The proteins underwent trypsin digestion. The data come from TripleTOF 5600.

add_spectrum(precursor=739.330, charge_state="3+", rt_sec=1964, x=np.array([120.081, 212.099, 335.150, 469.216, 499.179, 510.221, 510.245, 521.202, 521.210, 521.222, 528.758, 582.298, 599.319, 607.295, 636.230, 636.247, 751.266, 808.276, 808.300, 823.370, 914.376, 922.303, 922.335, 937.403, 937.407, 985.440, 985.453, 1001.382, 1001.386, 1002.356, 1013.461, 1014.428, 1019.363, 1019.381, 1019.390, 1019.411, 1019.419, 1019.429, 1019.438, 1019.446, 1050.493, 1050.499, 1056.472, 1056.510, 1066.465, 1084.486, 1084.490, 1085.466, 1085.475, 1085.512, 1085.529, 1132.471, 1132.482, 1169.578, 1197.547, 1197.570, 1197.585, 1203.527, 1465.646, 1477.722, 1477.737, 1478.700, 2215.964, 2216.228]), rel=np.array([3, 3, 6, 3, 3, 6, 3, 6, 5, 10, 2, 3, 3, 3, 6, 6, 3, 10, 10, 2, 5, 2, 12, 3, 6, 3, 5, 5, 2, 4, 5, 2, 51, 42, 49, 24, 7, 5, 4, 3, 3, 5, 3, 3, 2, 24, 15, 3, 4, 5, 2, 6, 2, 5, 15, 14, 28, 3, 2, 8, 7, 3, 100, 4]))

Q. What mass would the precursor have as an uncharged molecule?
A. The m/z less the proton mass (1.00728), all multiplied by 3, is 2214.968 Da.

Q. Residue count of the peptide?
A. It has 20 residues.

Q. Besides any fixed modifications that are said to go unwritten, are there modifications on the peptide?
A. Yes. The peptide carries the following: carbamidomethylation on C8 and carbamidomethylation on C19.

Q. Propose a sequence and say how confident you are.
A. {"FPSLHGDC(cam)VALPNGDDGEC(cam)R": "90%"}

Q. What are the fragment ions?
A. 120.081 (imm(F)), 335.150 (y2), 499.179 (internal PNGDD), 521.210 (y4), 582.298 (b5), 636.247 (y5), 751.266 (y6), 808.300 (y7), 914.376 (b8), 922.335 (y8), 985.453 (a9), 1001.382 (y9-H2O), 1002.356 (y9-NH3), 1013.461 (b9), 1019.381 (y9), 1066.465 (b10-H2O), 1084.490 (b10), 1132.471 (y10), 1169.578 (a11), 1197.570 (b11), 1203.527 (y11), 2215.964 (precursor)